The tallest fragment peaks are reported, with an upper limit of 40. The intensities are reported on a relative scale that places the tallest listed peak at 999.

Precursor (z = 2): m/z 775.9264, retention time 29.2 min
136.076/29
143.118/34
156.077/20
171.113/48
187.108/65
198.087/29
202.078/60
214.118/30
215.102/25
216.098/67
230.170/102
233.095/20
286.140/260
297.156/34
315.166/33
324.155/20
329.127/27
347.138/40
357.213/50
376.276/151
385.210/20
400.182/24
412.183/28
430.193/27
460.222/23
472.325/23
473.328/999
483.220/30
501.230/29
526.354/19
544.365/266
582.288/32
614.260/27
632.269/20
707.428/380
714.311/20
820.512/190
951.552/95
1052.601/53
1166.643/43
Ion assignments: 376.28 is y1, 473.33 is y2, 544.37 is y3, 707.43 is y4, 820.51 is y5, 951.55 is y6, 1052.60 is y7, 1166.64 is y8, 171.11 is b2, 286.14 is b3, 385.21 is b4, 526.35 is y3-H2O, 582.29 is b6-H2O, 714.31 is b7-NH3, 143.12 is a2, 357.21 is a4, 187.11 is DV-CO internal, 198.09 is NT-H2O internal, 214.12 is VN internal, 215.10 is DV internal, 216.10 is NT internal, 233.10 is TM internal, 297.16 is VNT-H2O internal, 315.17 is VNT internal, 329.13 is NTM-H2O internal, 347.14 is NTM internal, 400.18 is ADVN internal, 430.19 is DVNT internal, 460.22 is NTMI internal, 136.08 is imm. Y, 230.17 is whole tag
Peptide call: VADVNTMIYAPK(+229.16)
P(correct): 99%
Competing matches: n/a
Modified residues: a TMT 6/10/11-plex tag on K12 | Formula: C67[13C]4H116N15[15N]O20S | Error: +0.3 ppm | Neutral mass: 1549.838 Da

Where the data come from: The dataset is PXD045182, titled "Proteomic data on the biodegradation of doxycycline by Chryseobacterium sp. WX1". Sample species: Chryseobacterium sp. P567. Experimental condition: strain: WX1; material: cells; time: 24 h; medium: doxycycline degradation medium. Enzyme used for proteolysis: trypsin. Acquisition details: instrument Orbitrap Exploris 480, fragmentation HCD.